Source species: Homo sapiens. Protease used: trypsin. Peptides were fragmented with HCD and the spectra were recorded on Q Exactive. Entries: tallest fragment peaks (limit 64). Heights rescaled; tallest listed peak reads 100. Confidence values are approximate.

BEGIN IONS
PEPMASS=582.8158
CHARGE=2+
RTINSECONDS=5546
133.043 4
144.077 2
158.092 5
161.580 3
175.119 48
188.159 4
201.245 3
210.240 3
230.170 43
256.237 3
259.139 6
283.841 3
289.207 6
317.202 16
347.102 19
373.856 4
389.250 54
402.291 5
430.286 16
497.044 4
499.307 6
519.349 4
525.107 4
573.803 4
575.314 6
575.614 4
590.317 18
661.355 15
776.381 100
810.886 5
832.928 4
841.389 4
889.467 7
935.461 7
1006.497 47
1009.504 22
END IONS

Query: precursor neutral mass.
1163.617 Da, where the mass equals 2 times (m/z − 1.00728).

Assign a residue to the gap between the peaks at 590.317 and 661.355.
For a gap of 71.038, the match is alanine (A), with residue mass 71.037.

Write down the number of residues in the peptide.
Peptide length = 8 residues.

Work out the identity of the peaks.
imm. C(cam) at 133.043, y(1)-NH3 at 158.092, y(1) at 175.119, tag ion at 230.170, y(2)-NH3 at 259.139, a(1) at 289.207, b(1) at 317.202, C(cam)AD internal at 347.102, y(3) at 389.250, a(2) at 402.291, b(2) at 430.286, y(5) at 575.314, b(3) at 590.317, b(4) at 661.355, b(5) at 776.381, b(6) at 889.467

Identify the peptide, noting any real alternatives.
1. (tmt)-SLC(cam)ADITR	0.99

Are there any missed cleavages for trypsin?
Zero missed sites.

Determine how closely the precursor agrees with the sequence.
Calculation gives m/z 582.8159, hence an error of -0.1 ppm.